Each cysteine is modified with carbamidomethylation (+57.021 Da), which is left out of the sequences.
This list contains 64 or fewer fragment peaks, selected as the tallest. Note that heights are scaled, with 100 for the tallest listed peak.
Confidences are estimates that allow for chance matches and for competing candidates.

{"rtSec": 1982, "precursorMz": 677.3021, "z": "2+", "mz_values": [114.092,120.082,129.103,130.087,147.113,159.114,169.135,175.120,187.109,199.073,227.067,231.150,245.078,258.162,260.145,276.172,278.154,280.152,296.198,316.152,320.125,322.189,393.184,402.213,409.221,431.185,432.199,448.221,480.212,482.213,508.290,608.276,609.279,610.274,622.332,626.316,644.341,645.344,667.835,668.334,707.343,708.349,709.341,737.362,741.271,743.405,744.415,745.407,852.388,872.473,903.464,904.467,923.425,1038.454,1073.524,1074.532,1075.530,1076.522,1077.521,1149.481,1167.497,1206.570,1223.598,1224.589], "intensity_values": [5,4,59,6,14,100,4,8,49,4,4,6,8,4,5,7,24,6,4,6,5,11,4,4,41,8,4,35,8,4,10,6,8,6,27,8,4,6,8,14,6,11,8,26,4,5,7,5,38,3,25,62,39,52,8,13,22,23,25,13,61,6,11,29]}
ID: SVEDADDNVSFR (firm)
PTMs: none | Calculated monoisotopic mass: 1352.5844 Da | Observed mass: 1352.590 Da | Order not shown by the fragments: S1-V2
Ion assignments: imm F at 120.082 | a2 at 159.114 | y1 at 175.120 | b2 at 187.109 | int ED-H2O at 227.067 | int ED at 245.078 | b3 at 316.152 | y2 at 322.189 | y3 at 409.221 | int NVSF at 448.221 | y4 at 508.290 | y5 at 622.332 | y6 at 737.362 | y7 at 852.388 | y8 at 923.425 | y9 at 1038.454 | y10-H2O at 1149.481 | y10 at 1167.497

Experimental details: Organism: Homo sapiens. Ions fragmented via HCD.